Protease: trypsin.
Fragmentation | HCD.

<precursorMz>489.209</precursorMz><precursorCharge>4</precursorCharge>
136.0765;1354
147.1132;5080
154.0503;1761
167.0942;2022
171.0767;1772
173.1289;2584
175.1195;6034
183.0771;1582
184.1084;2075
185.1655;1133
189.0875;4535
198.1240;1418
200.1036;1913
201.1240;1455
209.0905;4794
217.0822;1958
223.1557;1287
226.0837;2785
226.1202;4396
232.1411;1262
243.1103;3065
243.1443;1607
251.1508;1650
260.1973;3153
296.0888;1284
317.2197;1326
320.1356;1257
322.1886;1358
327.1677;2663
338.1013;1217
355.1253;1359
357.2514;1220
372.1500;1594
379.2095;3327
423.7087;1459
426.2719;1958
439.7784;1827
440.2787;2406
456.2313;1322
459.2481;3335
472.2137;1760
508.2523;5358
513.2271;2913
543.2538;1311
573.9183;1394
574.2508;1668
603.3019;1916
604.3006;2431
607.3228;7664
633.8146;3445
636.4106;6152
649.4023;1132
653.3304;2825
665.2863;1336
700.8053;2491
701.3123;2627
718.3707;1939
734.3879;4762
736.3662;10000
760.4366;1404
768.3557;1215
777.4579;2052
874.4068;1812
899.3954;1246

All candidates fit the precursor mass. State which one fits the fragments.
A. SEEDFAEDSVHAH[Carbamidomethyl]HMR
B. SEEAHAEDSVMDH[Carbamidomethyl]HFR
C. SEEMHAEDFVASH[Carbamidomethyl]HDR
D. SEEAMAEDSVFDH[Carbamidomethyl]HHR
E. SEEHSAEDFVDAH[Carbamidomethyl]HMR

Option: B; peptide: SEEAHAEDSVMDH[Carbamidomethyl]HFR. The b and y ions that match come to 2 for A, 12 for B, 2 for C, 3 for D and 2 for E.

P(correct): 85%
Marked peaks:
175.1195,y1
189.0875,a2
459.2481,y3
513.2271,y12+++
653.3304,y4
327.1677,y4++
701.3123,y11++ M+1
700.8053,y11++
217.0822,b2
322.1886,y2
665.2863,y10++
543.2538,y8++
899.3954,y6
768.3557,y5